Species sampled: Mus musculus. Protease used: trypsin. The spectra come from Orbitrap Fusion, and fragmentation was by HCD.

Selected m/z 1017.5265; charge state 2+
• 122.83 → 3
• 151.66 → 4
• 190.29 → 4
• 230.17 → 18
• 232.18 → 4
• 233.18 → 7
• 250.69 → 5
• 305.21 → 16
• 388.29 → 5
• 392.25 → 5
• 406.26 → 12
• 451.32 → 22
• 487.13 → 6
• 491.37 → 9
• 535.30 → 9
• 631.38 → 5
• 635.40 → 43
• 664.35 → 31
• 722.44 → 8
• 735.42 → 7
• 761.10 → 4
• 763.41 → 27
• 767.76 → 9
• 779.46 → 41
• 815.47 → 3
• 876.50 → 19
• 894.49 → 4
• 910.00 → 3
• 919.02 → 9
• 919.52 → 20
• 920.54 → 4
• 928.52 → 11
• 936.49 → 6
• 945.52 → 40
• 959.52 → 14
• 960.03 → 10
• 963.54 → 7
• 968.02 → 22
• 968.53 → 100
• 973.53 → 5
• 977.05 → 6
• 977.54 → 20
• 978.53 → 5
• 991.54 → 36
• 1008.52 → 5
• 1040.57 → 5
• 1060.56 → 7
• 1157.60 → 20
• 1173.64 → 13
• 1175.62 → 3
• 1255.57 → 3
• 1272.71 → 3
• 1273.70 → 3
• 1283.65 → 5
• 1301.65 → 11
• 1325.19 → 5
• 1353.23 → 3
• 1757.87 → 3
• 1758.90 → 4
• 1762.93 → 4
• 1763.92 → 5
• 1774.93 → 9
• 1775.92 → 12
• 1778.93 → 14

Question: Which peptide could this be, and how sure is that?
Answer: [TMTpro]-TEEVLS[Phospho]PDGSPSK[TMTpro], 0.99

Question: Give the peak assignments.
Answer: 968.53 p-H3PO4++; 635.40 y3; 779.46 y5; 945.52 b6-H3PO4; 991.54 y7; 664.35 b3; 763.41 b4; 451.32 y1; 1157.60 b8-H3PO4; 876.50 b5; 305.21 whole tag; 1173.64 y9-H3PO4; 406.26 b1; 1301.65 b10-H3PO4; 535.30 b2; 722.44 y4; 1060.56 y8-H3PO4; 735.42 a4; 1008.52 p-H2O++; 973.53 y7-H2O; 894.49 y6; 1272.71 y10-H3PO4; 1255.57 b8

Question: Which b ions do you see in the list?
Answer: b1, b2, b3, b4, b5 and b8.

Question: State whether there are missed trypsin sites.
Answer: The peptide contains none.